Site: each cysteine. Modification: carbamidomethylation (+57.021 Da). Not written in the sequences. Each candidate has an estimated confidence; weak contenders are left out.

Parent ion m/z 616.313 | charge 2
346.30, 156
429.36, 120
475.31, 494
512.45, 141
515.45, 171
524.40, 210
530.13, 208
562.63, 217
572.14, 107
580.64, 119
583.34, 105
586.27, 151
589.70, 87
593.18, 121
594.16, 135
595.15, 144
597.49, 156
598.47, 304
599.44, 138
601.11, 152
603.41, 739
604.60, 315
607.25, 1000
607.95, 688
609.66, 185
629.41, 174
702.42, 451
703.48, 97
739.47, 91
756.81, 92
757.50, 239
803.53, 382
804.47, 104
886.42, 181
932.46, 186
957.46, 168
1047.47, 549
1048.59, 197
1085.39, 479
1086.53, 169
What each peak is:
| m/z | ion |
|---|---|
| 346.30 | y3 |
| 475.31 | y4 |
| 603.41 | y5 |
| 702.42 | y6 |
| 803.53 | y7 |
| 932.46 | y8 |
| 1047.47 | y9 |
| 524.40 | y9^2+ |
| 429.36 | b4 |
| 530.13 | b5 |
| 629.41 | b6 |
| 757.50 | b7 |
| 886.42 | b8 |
| 957.46 | b9 |
| 1085.39 | b10 |
| 586.27 | y5-17 |
| 739.47 | b7-18 |
| 607.25 | parent-18^2+ |
| 604.60 | y5 isotope |
| 703.48 | y6 isotope |
| 804.47 | y7 isotope |
| 1048.59 | y9 isotope |
| 1086.53 | b10 isotope |
Proposed sequence: ALDETVQEAQK (secure, 99%)
Calculated mass: 1230.6092 Da | Bond coverage: 9 of 10 | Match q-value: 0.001

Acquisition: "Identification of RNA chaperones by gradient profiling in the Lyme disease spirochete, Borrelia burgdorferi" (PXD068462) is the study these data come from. Species of origin: Borreliella burgdorferi. Conditions of this sample: run type: fraction series; strain: B31-5A4; material: cell lysate; medium: BSK-II medium; extract: glycerol gradient 10-40% fraction; fraction: fraction 1. Proteolytic enzyme: trypsin. The spectra come from LTQ Orbitrap Velos, and fragmentation was by CID. Low-resolution MS/MS; allow 0.5 m/z on fragment masses.